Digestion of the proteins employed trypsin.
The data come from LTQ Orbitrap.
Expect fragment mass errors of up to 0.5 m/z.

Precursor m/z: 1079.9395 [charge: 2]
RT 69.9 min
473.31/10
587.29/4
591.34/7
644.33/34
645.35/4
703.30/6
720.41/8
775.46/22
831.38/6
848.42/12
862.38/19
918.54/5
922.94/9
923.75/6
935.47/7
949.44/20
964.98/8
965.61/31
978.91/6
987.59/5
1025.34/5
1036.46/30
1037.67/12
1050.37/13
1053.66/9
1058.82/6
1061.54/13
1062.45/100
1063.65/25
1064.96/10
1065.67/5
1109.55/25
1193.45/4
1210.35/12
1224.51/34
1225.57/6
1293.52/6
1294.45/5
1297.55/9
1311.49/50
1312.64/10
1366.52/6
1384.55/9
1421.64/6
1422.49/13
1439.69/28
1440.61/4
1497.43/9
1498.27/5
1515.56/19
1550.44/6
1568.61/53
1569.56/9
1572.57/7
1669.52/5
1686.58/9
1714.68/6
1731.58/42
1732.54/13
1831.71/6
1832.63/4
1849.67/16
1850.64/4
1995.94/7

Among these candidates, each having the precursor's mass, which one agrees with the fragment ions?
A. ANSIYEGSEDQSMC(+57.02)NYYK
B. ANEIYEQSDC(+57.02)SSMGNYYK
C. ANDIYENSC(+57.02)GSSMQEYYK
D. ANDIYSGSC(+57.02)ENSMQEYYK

The answer is B, ANEIYEQSDC(+57.02)SSMGNYYK.

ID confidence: 0.99
Peak assignments: 473.31 y3, 587.29 y4, 591.34 b5, 644.33 y5, 645.35 y5 isotope, 703.30 b6-NH3, 775.46 y6, 831.38 b7-NH3, 848.42 b7, 862.38 y7, 918.54 b8-NH3, 922.94 y15++, 935.47 b8, 949.44 y8, 987.59 y16++, 1050.37 b9, 1109.55 y9, 1193.45 b10-NH3, 1210.35 b10, 1224.51 y10, 1225.57 y10 isotope, 1293.52 y11-H2O, 1297.55 b11, 1311.49 y11, 1312.64 y11 isotope, 1366.52 b12-H2O, 1384.55 b12, 1421.64 y12-H2O, 1422.49 y12-NH3, 1439.69 y12, 1440.61 y12 isotope, 1497.43 b13-H2O, 1498.27 b13-H2O isotope, 1515.56 b13, 1568.61 y13, 1569.56 y13 isotope, 1572.57 b14, 1669.52 b15-NH3, 1686.58 b15, 1714.68 y14-NH3, 1731.58 y14, 1732.54 y14 isotope, 1831.71 b16-H2O, 1849.67 b16, 1850.64 b16 isotope